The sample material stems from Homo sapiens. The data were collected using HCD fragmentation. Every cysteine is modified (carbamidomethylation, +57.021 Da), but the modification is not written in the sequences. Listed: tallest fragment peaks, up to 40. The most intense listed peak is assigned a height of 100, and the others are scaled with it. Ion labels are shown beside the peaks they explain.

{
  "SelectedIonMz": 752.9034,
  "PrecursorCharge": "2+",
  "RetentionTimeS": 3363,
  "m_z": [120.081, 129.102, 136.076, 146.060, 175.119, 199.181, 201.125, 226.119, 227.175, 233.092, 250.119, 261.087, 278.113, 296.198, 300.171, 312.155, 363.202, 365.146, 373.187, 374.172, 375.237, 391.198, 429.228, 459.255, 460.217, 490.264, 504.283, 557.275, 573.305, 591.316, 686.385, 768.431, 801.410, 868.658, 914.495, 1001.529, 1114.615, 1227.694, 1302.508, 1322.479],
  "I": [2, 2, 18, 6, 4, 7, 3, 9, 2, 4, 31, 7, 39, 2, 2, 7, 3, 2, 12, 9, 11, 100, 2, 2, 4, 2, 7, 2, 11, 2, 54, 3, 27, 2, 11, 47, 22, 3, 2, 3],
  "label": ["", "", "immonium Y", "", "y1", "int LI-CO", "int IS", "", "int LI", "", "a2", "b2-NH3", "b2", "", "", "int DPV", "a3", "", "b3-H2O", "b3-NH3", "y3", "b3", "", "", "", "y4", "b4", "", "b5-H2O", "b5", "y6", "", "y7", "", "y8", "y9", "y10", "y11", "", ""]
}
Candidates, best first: {"NYLISIDPVDLSR": "99%"}
PTMs: none
Formula: C67H109N17O22
Theoretical neutral mass: 1503.7933 Da
Share of listed intensity explained: 90%
Bonds covered: 9 of 12
Taxon: Homo sapiens
Neutral mass: 1503.792 Da